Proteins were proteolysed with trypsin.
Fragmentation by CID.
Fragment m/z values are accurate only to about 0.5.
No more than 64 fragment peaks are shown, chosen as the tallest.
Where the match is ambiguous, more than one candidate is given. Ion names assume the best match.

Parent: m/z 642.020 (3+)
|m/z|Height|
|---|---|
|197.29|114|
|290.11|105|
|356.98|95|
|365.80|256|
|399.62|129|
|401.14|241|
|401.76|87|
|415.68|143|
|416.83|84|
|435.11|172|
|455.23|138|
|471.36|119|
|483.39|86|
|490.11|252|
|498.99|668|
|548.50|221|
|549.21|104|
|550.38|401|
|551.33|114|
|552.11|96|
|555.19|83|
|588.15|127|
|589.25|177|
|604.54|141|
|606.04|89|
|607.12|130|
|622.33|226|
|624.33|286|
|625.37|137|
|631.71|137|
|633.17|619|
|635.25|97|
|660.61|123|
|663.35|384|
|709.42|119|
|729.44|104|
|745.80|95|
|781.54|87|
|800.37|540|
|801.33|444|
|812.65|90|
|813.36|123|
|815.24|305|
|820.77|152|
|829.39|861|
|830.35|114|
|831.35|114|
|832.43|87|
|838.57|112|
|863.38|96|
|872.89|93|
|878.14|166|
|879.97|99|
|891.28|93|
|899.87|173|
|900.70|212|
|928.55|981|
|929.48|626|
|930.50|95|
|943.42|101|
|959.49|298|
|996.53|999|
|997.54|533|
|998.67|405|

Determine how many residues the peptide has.
Its length is 16 residues.

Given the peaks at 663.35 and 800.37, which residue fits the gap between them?
For a gap of 137.02, the match is histidine (H), with residue mass 137.06.

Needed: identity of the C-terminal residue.
Phenylalanine, symbol F.

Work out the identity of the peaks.
- y3, 435.11
- y8(2+), 498.99
- y9(2+), 548.50
- y4, 550.38
- y4 13C, 551.33
- b5, 633.17
- y5, 663.35
- y6, 800.37
- b7, 829.39
- b7 13C, 830.35
- b15(2+), 879.97
- b8, 928.55
- b8 13C, 929.48
- y8, 996.53
- y8 13C, 997.54

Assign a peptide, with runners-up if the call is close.
DRPTYPVVPVHLDRLF
Match confidence: high
Next best: n/a

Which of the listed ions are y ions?
y3, y4, y5, y6, y8 and y9.

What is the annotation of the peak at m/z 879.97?
Peak m/z 879.97 -> b15(2+): the first 15 residues (DRPTYPVVPVHLDRL), charge 2+.

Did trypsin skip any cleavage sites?
Cleavage was missed after R14, for a total of 1.